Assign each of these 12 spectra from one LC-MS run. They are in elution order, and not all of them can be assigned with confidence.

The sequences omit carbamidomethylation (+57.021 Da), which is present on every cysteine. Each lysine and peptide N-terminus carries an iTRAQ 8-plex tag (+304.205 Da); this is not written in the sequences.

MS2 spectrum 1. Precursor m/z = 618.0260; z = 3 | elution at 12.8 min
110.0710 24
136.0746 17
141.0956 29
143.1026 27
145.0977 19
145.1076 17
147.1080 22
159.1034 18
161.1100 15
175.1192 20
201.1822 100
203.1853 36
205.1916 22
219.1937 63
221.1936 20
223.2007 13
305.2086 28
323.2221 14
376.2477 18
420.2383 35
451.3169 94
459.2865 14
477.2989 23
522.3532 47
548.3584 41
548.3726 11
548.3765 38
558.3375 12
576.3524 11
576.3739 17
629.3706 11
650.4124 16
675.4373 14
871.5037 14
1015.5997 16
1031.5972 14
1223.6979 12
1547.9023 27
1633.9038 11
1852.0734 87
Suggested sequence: DKEELAALQAR, probable, 90%
Calculated monoisotopic mass: 1851.0675 Da | Precursor error: -6.1 ppm | Measured neutral mass: 1851.056 Da | Stretches of unproven order: K2-E3, E4-L5, A7-A10
Fragment matches: y1 at 175.12; b1 at 420.24; y5 at 558.34; y6 at 629.37; y8 at 871.50; b5 at 1223.70; precursor at 1852.07

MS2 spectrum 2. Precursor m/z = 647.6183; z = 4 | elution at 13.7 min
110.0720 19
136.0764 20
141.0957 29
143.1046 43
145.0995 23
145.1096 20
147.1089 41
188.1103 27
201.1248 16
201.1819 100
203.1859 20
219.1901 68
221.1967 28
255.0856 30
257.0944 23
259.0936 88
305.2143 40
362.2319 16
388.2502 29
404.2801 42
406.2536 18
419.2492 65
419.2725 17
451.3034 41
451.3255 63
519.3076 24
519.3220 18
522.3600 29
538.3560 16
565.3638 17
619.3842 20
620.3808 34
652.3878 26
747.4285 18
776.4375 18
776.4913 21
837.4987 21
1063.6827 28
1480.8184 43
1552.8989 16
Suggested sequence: VDLKTEADAATGGNANK, probable, 90%
Calculated monoisotopic mass: 2586.4381 Da | Precursor error: +2.3 ppm | Measured neutral mass: 2586.444 Da | Stretches of unproven order: L3-D8, A10-A15
Fragment matches: intact tag at 305.21; b1 at 404.28; y1 at 451.33; b2 at 519.31; y2 at 565.36; b9^2 at 776.44; b8 at 1480.82

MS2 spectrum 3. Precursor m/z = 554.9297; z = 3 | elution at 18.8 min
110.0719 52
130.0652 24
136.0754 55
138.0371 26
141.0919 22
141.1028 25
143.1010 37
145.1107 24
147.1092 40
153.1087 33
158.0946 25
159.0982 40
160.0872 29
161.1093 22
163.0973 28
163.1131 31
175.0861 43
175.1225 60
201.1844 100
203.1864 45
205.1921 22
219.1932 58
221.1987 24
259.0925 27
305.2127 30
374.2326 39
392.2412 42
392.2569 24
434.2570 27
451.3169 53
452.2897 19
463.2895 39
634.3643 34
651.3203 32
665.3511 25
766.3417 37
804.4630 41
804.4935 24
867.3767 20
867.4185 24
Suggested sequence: SAWM[+15.9949]TDEEFAR, favoured, 80%; alternatively SAW[+15.9949]MTDEEFAR, outside chance, 10%
Measured neutral mass: 1661.767 Da
Fragment matches under the best match: y1-NH3 at 158.09; y1 at 175.12; intact tag at 305.21; b1 at 392.24; b2 at 463.29; y5 at 651.32; y6 at 766.34; y7 at 867.38

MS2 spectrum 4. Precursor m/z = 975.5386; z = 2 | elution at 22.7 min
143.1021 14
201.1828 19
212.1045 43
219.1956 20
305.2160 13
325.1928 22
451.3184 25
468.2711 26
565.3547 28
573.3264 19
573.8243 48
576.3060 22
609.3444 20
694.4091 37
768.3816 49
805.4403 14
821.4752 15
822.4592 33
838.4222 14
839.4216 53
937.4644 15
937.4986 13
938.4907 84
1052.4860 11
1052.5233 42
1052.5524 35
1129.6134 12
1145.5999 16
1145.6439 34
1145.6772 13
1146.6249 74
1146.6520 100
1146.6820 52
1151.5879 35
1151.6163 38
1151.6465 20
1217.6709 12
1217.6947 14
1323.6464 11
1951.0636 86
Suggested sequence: AEVMPDVLPENK, uncertain, 50%; alternatively WPWTSHRENK at M+1, outside chance, 10%
Measured neutral mass: 1949.063 Da
Fragment matches under the best match: y1 at 451.32; y2 at 565.35; y3 at 694.41

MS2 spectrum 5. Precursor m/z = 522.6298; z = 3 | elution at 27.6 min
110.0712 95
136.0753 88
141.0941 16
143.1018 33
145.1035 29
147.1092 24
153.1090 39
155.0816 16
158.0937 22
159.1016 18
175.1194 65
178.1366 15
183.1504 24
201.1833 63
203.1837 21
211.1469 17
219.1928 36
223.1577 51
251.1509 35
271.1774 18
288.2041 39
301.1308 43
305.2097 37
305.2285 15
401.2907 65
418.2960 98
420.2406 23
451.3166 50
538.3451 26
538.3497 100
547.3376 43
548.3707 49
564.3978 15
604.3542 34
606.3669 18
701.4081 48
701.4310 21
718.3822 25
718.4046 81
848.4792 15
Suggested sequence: LEGNFYHILR, secure, 99%
Calculated monoisotopic mass: 1564.8669 Da | Precursor error: +0.4 ppm | Measured neutral mass: 1564.868 Da | Stretches of unproven order: none
Fragment matches: imm H at 110.07; imm Y at 136.08; y1-NH3 at 158.09; y1 at 175.12; int. HI at 251.15; y2-NH3 at 271.18; y2 at 288.20; int. YH at 301.13; y3 at 401.29; b1 at 418.30; y4 at 538.35; b2 at 547.34; b3 at 604.35; y5 at 701.41; b4 at 718.40; y6 at 848.48

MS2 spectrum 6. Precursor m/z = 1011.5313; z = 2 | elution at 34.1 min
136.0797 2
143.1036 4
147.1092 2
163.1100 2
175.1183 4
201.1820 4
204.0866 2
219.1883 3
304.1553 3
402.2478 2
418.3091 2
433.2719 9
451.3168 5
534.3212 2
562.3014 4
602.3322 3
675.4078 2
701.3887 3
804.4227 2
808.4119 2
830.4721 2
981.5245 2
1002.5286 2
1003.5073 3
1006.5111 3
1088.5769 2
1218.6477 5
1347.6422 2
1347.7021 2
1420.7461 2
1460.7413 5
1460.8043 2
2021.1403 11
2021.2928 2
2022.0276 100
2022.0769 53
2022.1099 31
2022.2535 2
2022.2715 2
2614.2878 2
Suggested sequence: QELEMASVEVAELNR, probable, 90%
Calculated monoisotopic mass: 2021.0406 Da | Precursor error: +3.7 ppm | Measured neutral mass: 2021.048 Da | Stretches of unproven order: E4-A6, S7-E9, A11-E12, L13-N14
Fragment matches: y1 at 175.12; y3 at 402.25; b1 at 433.27; a2 at 534.32; y5 at 602.33; b3 at 675.41; y6 at 701.39; precursor-H2O^2 at 1002.53; b6 at 1006.51; y12 at 1347.64; b10 at 1420.75; y13 at 1460.74

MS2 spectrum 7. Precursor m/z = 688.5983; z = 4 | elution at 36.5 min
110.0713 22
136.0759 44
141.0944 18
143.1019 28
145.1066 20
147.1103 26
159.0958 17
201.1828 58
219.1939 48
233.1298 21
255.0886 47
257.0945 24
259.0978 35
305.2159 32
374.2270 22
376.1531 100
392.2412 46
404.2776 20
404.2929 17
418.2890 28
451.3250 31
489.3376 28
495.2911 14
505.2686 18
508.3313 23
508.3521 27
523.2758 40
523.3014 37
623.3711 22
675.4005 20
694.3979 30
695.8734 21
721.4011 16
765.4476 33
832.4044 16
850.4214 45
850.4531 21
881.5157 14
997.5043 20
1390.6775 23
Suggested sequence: SMPTEFAEDSPYDLVAADGK, probable, 90%
Calculated monoisotopic mass: 2750.3570 Da | Precursor error: +2.6 ppm | Measured neutral mass: 2750.364 Da | Stretches of unproven order: P3-E5, A7-V15
Fragment matches: imm Y at 136.08; b1 at 392.24; y1 at 451.33; a2 at 495.29; b2-H2O at 505.27; y2 at 508.33; b2 at 523.28; y3 at 623.37; y4 at 694.40; y5 at 765.45; b5-H2O at 832.40; b5 at 850.42; b6 at 997.50

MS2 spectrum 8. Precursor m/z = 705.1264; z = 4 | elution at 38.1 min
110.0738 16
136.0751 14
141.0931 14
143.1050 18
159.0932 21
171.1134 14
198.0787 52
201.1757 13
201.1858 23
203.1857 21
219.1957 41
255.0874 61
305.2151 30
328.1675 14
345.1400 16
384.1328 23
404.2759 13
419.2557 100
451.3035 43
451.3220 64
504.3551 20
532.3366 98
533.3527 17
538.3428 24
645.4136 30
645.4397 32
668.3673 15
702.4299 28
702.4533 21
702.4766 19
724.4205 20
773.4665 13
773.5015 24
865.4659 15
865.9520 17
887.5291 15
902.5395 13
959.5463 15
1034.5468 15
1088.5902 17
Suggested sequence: NLLGAEGEPTFVNHFYWSK, secure, 99%
Calculated monoisotopic mass: 2816.4747 Da | Precursor error: +0.6 ppm | Measured neutral mass: 2816.476 Da | Stretches of unproven order: A5-E6, P9-H14, F15-Y16
Fragment matches: imm H at 110.07; imm Y at 136.08; imm W at 159.09; int. LG at 171.11; intact tag at 305.22; b1 at 419.26; y1 at 451.32; b2 at 532.34; y2 at 538.34; b3 at 645.41; b4 at 702.45; y3 at 724.42; y11^2 at 865.47; b6 at 902.54; b7 at 959.55; y5 at 1034.55; b8 at 1088.59

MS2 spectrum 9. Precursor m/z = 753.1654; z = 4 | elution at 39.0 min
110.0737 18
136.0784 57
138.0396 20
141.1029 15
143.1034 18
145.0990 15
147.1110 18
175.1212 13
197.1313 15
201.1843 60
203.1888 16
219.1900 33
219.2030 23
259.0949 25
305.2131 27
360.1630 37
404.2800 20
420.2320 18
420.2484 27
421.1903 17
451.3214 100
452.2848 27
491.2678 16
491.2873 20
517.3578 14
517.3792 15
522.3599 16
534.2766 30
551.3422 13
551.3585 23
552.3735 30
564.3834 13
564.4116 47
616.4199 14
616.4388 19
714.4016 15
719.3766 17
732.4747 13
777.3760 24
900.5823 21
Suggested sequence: NDWGFTTYPVVPGHEIAGIVTK, uncertain, 60%
Measured neutral mass: 3008.632 Da
Fragment matches: imm H at 110.07; imm Y at 136.08; intact tag at 305.21; y1 at 451.32; b2 at 534.28; y2 at 552.37; b4 at 777.38

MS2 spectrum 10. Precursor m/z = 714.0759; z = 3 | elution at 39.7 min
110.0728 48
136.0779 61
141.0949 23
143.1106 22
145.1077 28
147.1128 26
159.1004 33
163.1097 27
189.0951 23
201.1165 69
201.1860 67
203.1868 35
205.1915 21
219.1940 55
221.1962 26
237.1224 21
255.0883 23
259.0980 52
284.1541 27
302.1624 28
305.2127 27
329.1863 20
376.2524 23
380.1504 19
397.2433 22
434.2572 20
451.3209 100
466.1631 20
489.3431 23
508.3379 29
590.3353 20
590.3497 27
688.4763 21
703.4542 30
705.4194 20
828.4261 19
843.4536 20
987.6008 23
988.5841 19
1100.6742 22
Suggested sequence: VGEIVGAGLLVGCCK, uncertain, 60%
Measured neutral mass: 2139.206 Da
Fragment matches: intact tag at 305.21; y1 at 451.32; b3 at 590.35; b9 at 1100.67

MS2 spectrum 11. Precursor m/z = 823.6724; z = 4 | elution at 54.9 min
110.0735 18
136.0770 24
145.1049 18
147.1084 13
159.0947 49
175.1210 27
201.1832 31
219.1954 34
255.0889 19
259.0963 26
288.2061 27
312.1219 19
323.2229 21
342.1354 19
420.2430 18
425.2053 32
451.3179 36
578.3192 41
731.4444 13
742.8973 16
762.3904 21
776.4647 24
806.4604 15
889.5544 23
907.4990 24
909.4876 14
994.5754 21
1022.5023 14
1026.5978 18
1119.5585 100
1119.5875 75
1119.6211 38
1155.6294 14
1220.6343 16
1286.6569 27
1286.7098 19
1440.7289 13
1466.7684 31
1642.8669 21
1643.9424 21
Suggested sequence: DATIALHEMPTWLSNSTPDEFLETIR, probable, 90%
Calculated monoisotopic mass: 3290.6436 Da | Precursor error: +5.1 ppm | Measured neutral mass: 3290.660 Da | Stretches of unproven order: A2-A5, P10-T11, W12-S16, E20-T24
Fragment matches: imm H at 110.07; imm W at 159.09; y1 at 175.12; y2 at 288.21; int. PDE at 342.14; b1 at 420.24; b8^2 at 578.32; b11^2 at 742.90; b5 at 776.46; b6 at 889.55; y7 at 907.50; y8 at 1022.50; b7 at 1026.60; y9 at 1119.56; b8 at 1155.63; y10 at 1220.63; b9 at 1286.66; b11-H2O at 1466.77

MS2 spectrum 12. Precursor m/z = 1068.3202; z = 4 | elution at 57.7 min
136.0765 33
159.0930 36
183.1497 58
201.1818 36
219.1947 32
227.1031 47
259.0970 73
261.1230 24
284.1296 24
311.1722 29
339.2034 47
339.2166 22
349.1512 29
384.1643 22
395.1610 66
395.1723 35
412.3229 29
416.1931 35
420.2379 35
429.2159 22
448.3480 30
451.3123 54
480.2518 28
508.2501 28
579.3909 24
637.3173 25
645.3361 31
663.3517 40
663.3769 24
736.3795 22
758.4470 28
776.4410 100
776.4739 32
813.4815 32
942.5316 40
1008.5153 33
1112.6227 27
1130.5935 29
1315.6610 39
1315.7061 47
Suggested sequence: DVGSLPEGANAVQLLSGTNVDDLAAPYVSAVESFQK, probable, 90%
Calculated monoisotopic mass: 4269.2266 Da | Precursor error: +5.9 ppm | Measured neutral mass: 4269.252 Da | Stretches of unproven order: V2-S4, P6-A9, N10-A11, V12-S29, A30-V31, S33-Q35
Fragment matches: imm Y at 136.08; b1 at 420.24; y1 at 451.31; b4-H2O at 645.34; b4 at 663.35; b5-H2O at 758.45; b5 at 776.44; y4 at 813.48; y5 at 942.53; y7 at 1112.62; b9 at 1130.59; b11 at 1315.66

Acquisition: This one is from Arachis hypogaea. Sample details: run type: fraction series; material: shell; extract: high-pH reversed-phase peptide fraction; itraq channels: mixed treatment conditions. The peptides result from digestion with trypsin. The instrument in this experiment was TripleTOF 5600.